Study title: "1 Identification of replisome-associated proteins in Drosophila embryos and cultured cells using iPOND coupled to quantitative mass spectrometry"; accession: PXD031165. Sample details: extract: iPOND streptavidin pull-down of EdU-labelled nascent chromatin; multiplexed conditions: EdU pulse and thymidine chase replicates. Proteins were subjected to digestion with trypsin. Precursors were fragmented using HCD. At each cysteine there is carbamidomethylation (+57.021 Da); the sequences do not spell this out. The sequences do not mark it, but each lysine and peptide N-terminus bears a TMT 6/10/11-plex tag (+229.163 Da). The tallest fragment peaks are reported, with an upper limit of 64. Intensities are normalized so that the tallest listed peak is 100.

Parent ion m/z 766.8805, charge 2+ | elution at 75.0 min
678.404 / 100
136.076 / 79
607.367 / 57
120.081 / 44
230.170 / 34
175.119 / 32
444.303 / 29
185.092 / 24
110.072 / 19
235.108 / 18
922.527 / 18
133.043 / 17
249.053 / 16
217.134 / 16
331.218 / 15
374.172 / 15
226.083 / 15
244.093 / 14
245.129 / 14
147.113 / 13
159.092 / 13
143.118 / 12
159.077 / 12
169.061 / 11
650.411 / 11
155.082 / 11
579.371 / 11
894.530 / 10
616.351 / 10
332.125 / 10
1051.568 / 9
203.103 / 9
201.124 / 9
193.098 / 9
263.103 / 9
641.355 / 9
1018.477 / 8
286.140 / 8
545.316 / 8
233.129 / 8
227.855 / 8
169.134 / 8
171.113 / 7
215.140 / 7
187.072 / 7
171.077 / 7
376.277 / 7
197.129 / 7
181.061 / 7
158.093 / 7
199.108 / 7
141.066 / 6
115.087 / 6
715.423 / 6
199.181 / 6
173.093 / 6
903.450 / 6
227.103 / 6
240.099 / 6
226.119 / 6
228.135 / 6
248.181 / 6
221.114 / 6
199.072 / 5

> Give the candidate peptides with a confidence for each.
TLYAPFECTTT, probability 0.99

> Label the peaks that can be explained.
120.081 imm F | 133.043 imm C(cam) | 136.076 imm Y | 203.103 y(2)-H2O | 221.114 y(2) | 230.170 intact tag | 331.218 b(1) | 374.172 PFE internal | 444.303 b(2) | 579.371 a(3) | 607.367 b(3) | 650.411 a(4) | 678.404 b(4) | 894.530 a(6) | 922.527 b(6) | 1051.568 b(7)

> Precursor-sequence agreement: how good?
Taking 766.8788 as the calculated m/z, the error equals +2.2 ppm.

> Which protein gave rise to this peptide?
Pyruvate carboxylase (Pcb, Q0E9E2), residues 862 to 872 (shared; other genes: 1).

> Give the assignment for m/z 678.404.
m/z: 678.404 | Ion: b(4) | Description: the first 4 residues (TLYA), charge 1+

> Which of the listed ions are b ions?
b1, b2, b3, b4, b6 and b7.